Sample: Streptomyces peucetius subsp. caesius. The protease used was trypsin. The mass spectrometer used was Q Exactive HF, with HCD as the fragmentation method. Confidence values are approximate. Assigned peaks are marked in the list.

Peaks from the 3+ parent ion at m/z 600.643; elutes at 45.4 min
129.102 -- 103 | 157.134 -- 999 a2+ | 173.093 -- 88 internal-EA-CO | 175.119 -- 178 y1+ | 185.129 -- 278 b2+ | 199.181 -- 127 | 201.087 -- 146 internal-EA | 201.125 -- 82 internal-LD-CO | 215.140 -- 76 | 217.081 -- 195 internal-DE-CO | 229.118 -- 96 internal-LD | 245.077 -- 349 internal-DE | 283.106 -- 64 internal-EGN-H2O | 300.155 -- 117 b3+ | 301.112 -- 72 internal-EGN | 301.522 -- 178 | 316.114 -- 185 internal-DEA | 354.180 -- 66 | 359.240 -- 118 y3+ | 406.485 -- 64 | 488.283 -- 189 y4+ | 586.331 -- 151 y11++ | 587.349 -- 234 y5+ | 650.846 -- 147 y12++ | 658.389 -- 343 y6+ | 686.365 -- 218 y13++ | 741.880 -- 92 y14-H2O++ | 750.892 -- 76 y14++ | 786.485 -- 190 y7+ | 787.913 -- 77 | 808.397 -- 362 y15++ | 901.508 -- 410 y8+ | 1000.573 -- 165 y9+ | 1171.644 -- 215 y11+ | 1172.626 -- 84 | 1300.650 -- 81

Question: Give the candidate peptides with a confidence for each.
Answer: {"ALDEAEGNVDKAVEALR": 0.99}

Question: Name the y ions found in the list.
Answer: y1, y3, y4, y5, y6, y7, y8, y9, y11, y12, y13, y14 and y15.